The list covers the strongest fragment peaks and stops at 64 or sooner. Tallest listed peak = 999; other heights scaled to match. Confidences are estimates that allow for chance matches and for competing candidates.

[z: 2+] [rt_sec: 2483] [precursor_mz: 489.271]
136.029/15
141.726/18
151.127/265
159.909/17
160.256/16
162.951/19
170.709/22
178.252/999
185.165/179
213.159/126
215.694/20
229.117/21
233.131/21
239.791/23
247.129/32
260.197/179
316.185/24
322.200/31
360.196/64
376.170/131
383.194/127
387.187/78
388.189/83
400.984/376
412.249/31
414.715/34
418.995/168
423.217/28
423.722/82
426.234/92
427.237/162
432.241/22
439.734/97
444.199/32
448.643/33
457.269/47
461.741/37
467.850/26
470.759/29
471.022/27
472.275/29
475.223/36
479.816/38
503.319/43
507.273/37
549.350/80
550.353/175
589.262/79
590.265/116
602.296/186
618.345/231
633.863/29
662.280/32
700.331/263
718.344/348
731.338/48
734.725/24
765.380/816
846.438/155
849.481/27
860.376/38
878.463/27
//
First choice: VLM[Oxidation]DGSVKL [99%]
PTMs: oxidation on M3 | Theoretical neutral mass: 976.5263 Da | Cleavages seen: 6 of 8 | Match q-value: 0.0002 | Protein match: Mitogen-activated protein kinase kinase kinase kinase 1 (MAP4K1, Q92918) | Species: Homo sapiens
Fragment ions:
m/z 185.165: a2
m/z 213.159: b2
m/z 260.197: y2
m/z 360.196: b3
m/z 383.194: y7++
m/z 414.715: b8-H2O++
m/z 423.722: b8++
m/z 439.734: y8++
m/z 457.269: p-CH4SO++
m/z 475.223: b4
m/z 503.319: y5
m/z 618.345: y6
m/z 700.331: b7-H2O
m/z 718.344: b7
m/z 765.380: y7
m/z 846.438: b8
m/z 878.463: y8

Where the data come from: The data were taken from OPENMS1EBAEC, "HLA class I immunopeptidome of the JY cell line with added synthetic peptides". This one is from Homo sapiens. Sample details: strain: JY cell line. The peptides were analyzed without enzymatic digestion. The peptide ions were fragmented by CID.